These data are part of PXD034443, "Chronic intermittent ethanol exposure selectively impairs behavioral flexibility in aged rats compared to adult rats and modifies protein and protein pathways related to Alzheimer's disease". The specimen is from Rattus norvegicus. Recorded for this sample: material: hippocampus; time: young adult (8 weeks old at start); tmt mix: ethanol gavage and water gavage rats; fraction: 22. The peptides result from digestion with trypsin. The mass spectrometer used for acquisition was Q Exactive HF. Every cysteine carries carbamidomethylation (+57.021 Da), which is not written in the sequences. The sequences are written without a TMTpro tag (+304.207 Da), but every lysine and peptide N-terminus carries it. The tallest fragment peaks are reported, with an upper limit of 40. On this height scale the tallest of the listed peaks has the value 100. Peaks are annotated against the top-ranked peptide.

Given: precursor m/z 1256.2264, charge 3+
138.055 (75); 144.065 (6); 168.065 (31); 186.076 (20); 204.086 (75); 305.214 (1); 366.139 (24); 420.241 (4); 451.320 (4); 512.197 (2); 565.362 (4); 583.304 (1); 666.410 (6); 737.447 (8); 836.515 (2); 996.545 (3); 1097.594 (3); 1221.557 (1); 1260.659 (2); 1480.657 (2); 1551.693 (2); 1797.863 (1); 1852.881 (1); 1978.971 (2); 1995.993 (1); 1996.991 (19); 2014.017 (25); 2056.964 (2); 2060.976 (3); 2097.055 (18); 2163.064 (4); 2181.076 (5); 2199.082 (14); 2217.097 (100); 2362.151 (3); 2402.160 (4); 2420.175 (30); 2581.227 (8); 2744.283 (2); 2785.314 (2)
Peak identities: y1 at 451.320, y2 at 565.362, y3 at 666.410, y4 at 737.447, y5 at 836.515, y6 at 996.545, y7 at 1097.594, y8 at 1260.659, b1 at 420.241, b2 at 583.304, ox HexNAc fragment at 138.055, ox HexNAc fragment at 144.065, ox HexNAc-2H2O at 168.065, ox HexNAc-H2O at 186.076, ox HexNAc at 204.086, ox HexHexNAc at 366.139, ox HexHexNAcFuc at 512.197, Y0 at 2014.017, Y1 at 2217.097, Y2 at 2420.175, Y4 at 2744.283, intact tag at 305.214
Leading candidate: DYGNYTCVATNK, glycosylated (about 1753 Da of glycan, composition uncertain) - 0.90
Observed mass: 3765.657 Da